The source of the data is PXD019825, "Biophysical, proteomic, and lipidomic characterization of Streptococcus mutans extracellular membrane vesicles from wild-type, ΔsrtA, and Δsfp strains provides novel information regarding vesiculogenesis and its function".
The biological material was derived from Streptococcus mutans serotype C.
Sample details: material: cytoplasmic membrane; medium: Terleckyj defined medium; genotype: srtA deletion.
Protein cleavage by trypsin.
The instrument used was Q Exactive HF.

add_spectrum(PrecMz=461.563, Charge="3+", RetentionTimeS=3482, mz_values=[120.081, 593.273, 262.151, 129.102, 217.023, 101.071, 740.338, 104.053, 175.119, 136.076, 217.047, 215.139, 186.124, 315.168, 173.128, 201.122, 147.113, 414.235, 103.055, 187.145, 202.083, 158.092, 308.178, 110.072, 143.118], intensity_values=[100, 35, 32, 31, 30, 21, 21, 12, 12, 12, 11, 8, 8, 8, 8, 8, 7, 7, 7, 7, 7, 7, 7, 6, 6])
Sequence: LSNVTQFMAESR
Confidence: 99%
Mods: none | Molecular formula: C58H95N17O20S | Share of listed intensity explained: 66% | Bond coverage: 7 of 11 | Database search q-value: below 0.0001 | Neutral mass: 1381.667 Da | Order not fixed by the main ion series: L1-S2, T5-Q6, M8-E10
Interpreted peaks: 175.119 is y(1), 262.151 is y(2), 593.273 is y(5), 740.338 is y(6), 201.122 is b(2), 315.168 is b(3), 414.235 is b(4), 158.092 is y(1)-NH3, 173.128 is a(2), 202.083 is int. SN, 101.071 is imm Q, 104.053 is imm M, 120.081 is imm F